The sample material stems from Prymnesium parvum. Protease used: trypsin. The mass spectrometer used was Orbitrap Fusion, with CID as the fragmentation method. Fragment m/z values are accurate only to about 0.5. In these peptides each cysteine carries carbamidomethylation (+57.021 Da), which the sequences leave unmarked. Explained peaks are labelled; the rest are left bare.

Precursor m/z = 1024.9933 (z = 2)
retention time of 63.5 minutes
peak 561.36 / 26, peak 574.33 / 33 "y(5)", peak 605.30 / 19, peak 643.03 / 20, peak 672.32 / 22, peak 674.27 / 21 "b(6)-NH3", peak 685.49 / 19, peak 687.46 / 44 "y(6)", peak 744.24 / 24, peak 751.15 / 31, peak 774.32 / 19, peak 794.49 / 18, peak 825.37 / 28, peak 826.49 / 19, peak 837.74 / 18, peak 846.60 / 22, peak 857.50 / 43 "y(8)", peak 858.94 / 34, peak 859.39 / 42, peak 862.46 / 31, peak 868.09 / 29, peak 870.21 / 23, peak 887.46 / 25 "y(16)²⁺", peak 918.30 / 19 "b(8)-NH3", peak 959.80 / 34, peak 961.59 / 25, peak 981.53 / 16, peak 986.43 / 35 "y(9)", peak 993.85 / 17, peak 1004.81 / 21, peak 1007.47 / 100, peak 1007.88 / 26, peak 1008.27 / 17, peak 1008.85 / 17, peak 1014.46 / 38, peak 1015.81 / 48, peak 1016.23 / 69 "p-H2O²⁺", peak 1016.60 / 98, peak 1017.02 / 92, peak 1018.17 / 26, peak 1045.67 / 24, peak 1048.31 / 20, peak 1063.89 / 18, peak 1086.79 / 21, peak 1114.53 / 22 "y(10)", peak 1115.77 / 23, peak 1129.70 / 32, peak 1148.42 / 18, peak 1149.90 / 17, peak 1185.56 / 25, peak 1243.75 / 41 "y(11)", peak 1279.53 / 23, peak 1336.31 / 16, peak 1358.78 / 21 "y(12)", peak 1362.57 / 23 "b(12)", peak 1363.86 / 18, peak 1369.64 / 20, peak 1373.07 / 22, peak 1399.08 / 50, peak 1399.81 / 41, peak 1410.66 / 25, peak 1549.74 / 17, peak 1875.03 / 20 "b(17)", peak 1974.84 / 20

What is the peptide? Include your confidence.
QFNEATDEKEAVIAQAER
Assignment confidence: high

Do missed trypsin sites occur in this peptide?
1 (after K9).

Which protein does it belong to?
IPT/TIG domain-containing protein (AB1Y20_017818, A0AB34JN64), residues 3147 to 3164.